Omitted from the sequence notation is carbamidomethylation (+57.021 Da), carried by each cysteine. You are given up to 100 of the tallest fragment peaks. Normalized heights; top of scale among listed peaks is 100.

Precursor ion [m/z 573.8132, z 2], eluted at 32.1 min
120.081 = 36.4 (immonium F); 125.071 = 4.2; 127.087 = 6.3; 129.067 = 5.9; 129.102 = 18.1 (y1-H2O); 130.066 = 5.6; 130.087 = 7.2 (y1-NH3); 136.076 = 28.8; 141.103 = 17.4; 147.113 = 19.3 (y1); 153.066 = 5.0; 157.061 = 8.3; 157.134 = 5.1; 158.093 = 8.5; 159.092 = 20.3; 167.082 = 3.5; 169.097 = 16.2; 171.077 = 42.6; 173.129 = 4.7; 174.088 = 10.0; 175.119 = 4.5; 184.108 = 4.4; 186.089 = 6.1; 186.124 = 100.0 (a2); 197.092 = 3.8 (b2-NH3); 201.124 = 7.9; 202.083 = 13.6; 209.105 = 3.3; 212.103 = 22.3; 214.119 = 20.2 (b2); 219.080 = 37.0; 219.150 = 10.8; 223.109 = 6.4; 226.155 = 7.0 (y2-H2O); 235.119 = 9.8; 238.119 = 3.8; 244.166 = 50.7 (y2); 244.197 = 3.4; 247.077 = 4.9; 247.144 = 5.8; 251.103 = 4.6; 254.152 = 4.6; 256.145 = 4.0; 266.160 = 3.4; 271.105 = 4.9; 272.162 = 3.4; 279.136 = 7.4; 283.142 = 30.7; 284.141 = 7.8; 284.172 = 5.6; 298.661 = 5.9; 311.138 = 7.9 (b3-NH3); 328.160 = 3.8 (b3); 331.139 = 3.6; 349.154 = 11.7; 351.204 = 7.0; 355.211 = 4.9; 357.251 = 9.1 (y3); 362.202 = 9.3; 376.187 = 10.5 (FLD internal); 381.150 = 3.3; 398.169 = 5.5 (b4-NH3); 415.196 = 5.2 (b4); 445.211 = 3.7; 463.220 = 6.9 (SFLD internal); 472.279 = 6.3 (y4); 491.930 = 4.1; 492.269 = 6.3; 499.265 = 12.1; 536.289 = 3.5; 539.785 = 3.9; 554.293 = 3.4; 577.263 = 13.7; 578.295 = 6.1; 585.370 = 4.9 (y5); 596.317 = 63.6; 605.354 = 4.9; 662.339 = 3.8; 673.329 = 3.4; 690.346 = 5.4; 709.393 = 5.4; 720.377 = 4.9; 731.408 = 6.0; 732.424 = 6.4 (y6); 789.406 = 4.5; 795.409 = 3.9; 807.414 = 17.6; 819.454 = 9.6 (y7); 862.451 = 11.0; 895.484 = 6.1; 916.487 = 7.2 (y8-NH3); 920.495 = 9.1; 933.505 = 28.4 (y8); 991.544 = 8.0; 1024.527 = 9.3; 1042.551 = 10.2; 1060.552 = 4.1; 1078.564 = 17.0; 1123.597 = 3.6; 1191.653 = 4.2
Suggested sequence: NVNSFLDIPK 0.99
Molecular formula: C52H83N13O16
Share of listed intensity explained: 34%
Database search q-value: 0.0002
Order not fixed by the main ion series: N1-V2
Likely co-fragmented peptide: NSSYFVEWIPHNTK [z=3] - 202.083 b2; 362.202 y3; 499.265 y4; 596.317 y5; 895.484 y7; 1024.527 y8; 1123.597 y9

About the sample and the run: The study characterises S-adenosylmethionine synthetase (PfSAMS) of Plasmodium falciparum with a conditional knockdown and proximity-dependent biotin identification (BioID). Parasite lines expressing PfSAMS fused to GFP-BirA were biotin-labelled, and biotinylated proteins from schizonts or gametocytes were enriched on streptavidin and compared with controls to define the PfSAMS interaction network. Conditions of this sample: organism: Plasmodium falciparum; strain: NF54; extract: streptavidin pull-down of biotinylated proteins; method: nanoLC-MS/MS Orbitrap Exploris 480 DDA positive mode. Peptides were generated by digestion with trypsin. How were the ions fragmented? By HCD.